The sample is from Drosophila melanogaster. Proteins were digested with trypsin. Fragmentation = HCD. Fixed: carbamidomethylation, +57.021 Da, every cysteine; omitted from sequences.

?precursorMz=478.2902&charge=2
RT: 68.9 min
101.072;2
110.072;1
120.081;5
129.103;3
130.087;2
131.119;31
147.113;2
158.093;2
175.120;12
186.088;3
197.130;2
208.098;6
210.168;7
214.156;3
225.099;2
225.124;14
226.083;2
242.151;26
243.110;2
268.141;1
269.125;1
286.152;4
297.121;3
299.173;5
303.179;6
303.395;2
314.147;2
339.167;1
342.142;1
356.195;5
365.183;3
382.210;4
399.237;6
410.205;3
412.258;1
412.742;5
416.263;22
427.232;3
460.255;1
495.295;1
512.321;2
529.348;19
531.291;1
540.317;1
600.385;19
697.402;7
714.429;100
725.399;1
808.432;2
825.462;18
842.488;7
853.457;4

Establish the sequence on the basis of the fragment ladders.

The precursor is at m/z 478.2902, its charge is 2+, and its neutral mass is 954.566 Da.

With water plus a proton (19.018) as the starting point, the y ladder from the C-terminus reads:
y1 175.120: +156.102 = R
y2 303.179: +128.059 = Q
y3 416.263: +113.084 = L/I
y4 529.348: +113.085 = L/I
y5 600.385: +71.037 = A
y6 714.429: +114.044 = N
y7 842.488: +128.059 = Q
Between the last y ion and the whole peptide (MH+): 113.09 = L/I

b ladder as read from the N-terminus, with a proton (1.007) as the base:
b2 242.151: +241.144 = a gap (could be L/I + Q, in either order)
b3 356.195: +114.044 = N
b4 427.232: +71.037 = A
b5 540.317: +113.085 = L/I
From the last b ion up to MH+ less water: 397.25 = a stretch of undetermined residues

The spectrum is assigned to LQNAILQR, calculated mass 954.561 Da. The steps do not tell L from I, so the letters chosen there are not shown by the ladders.

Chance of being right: 0.99
Annotation: 714.43 is y6 | 242.15 is b2 | 416.26 is y3 | 600.39 is y5 | 529.35 is y4 | 825.46 is y7-NH3 | 225.12 is b2-NH3 | 175.12 is y1 | 842.49 is y7 | 697.40 is y6-NH3 | 399.24 is y3-NH3 | 303.18 is y2 | 299.17 is int NAI | 356.20 is b3 | 286.15 is y2-NH3 | 427.23 is b4 | 410.21 is b4-NH3 | 214.16 is a2 | 186.09 is int NA | 314.15 is int QNA | 158.09 is y1-NH3 | 243.11 is int QN | 101.07 is imm Q | 512.32 is y4-NH3 | 412.26 is int NAIL | 339.17 is b3-NH3 | 540.32 is b5